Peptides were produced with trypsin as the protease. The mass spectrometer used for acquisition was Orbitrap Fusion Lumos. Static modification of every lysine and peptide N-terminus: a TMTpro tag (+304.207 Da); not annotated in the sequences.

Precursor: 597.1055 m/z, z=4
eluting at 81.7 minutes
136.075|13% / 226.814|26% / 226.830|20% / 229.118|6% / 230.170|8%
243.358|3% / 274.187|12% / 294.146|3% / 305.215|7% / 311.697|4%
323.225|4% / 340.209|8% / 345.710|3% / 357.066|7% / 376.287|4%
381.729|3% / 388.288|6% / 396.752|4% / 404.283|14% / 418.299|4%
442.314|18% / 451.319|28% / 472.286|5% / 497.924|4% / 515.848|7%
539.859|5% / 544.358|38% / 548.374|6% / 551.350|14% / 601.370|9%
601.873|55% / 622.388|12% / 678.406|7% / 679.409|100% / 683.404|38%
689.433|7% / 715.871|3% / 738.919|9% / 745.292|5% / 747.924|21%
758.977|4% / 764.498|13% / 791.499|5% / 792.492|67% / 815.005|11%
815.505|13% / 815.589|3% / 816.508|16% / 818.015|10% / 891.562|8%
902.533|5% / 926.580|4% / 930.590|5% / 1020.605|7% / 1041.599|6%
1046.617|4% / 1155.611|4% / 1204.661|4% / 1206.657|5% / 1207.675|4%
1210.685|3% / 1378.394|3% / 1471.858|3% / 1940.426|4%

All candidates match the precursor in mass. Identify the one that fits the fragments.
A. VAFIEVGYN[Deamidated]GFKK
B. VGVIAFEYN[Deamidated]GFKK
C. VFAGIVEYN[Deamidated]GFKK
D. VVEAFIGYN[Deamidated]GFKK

It is C, VFAGIVEYN[Deamidated]GFKK. The counts of b and y ions that match are 9 for A, 10 for B, 14 for C and 8 for D.

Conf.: 0.99
Explained peaks: 451.319 y1; 442.314 y2++; 515.848 y3++; 544.358 y4++; 601.873 y5++; 683.404 y6++; 747.924 y7++; 404.283 b1; 551.350 b2; 622.388 b3; 679.409 b4; 792.492 b5; 891.562 b6; 1020.605 b7; 738.919 y7-H2O++; 376.287 a1; 764.498 a5; 229.118 internal VE; 136.075 Y immonium; 305.215 tag ion